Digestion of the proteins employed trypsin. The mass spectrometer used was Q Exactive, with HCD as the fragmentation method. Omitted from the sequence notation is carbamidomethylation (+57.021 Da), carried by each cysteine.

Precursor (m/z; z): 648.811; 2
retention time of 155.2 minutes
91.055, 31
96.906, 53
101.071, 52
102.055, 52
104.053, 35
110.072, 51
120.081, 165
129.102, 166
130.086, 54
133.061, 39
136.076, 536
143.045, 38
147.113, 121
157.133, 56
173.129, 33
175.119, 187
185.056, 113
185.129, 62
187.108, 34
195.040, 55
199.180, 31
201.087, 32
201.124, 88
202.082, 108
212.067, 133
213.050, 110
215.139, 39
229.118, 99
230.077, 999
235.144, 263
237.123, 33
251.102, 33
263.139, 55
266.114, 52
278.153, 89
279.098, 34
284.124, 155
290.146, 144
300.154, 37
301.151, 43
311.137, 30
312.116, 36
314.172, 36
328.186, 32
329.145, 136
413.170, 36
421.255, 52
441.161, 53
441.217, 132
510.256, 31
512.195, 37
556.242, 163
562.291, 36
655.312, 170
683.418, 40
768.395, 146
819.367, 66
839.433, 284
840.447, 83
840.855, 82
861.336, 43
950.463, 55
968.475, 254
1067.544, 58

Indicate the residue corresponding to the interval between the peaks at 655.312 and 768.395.
Measured gap 113.083 versus residue mass 113.084: a match to leucine or isoleucine (L/I).

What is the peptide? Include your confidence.
1. DNVEALVDYMK | very high, 99%

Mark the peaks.
230.077 -> b2 | 136.076 -> Imm-Y | 839.433 -> y7 | 968.475 -> y8 | 655.312 -> y5 | 129.102 -> y1-18 | 556.242 -> y4 | 768.395 -> y6 | 329.145 -> b3 | 212.067 -> b2-18 | 441.217 -> y3 | 147.113 -> y1 | 213.050 -> b2-17 | 202.082 -> a2 | 229.118 -> internal-VE | 278.153 -> y2 | 201.124 -> internal-VE-28 | 185.129 -> internal-AL | 1067.544 -> y9 | 157.133 -> internal-AL-28 | 950.463 -> y8-18 | 130.086 -> y1-17 | 441.161 -> b4-17 | 102.055 -> Imm-E | 301.151 -> a3 | 512.195 -> b5-17 | 300.154 -> internal-VEA | 312.116 -> b3-17 | 314.172 -> internal-EAL | 104.053 -> Imm-M | 279.098 -> internal-DY | 251.102 -> internal-DY-28 | 201.087 -> internal-EA | 328.186 -> internal-LVD | 311.137 -> b3-18

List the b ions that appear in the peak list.
b2 and b3.